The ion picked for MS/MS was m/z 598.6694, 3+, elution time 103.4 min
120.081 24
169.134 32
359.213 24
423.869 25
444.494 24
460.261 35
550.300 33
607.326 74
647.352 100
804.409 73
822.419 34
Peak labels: 120.08 imm F, 359.21 b1+, 460.26 b2+, 550.30 y4+, 607.33 b3+, 647.35 y5+, 804.41 b5-H2O+, 822.42 b5+
Sequence: [TMT6plex]-ETFQSIVLPVFER
Conf.: 0.99
Not ruled out: n/a
Modified residues: a TMT 6/10/11-plex tag on the N-terminus | Theoretical neutral mass: 1792.9926 Da | Backbone bonds with an ion: 6 of 12 | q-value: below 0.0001 | Source protein: Enhancer of mRNA-decapping protein 4 (edc4, Q1LUT1) | Residues: 1102-1114 | Taxon: Danio rerio | Neutral mass: 1792.986 Da | Order taken from the database: Q4-S5, I6-L8, V10-R13

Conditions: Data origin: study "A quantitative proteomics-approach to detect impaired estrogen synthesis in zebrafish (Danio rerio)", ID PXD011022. Sample: Danio rerio. Sample conditions: material: testis; time: 21 days exposure. The protease here was trypsin. What were the spectra measured on? Q Exactive.